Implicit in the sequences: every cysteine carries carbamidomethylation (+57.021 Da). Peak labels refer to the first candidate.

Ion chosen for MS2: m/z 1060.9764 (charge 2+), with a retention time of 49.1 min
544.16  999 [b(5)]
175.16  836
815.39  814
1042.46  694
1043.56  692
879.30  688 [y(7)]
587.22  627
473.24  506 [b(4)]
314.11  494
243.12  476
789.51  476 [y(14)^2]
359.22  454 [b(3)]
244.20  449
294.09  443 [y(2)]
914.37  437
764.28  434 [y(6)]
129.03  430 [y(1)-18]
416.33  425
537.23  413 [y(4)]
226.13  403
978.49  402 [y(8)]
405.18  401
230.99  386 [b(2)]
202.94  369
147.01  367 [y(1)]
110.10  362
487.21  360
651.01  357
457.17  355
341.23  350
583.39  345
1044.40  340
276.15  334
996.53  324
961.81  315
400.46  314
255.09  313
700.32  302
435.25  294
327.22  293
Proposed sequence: SE[Methyl]QNAQGADEVVDLNNEM[Oxidation]K
Reliability: high, 85%
Other possibilities: none found
Calculated mass: 2119.9328 Da
Precursor mass error: +2.6 ppm
Intensity explained: 33%
Cleavages seen: 10 of 18
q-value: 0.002
Order not fixed by the main ion series: S1-E2, Q6-V11, L14-N15, N16-E17

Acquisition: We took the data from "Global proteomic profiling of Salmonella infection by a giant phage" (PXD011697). Species of origin: Salmonella phage SPN3US. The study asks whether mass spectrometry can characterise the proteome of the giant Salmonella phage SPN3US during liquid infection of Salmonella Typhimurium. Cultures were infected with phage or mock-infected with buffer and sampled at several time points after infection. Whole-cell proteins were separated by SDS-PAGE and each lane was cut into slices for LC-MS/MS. Sample details: material: cells; medium: M9CA medium with glucose. Digestion protease: trypsin. MS/MS acquired on Orbitrap Fusion Lumos. Fragments were measured at unit resolution, so match them within 0.5 m/z.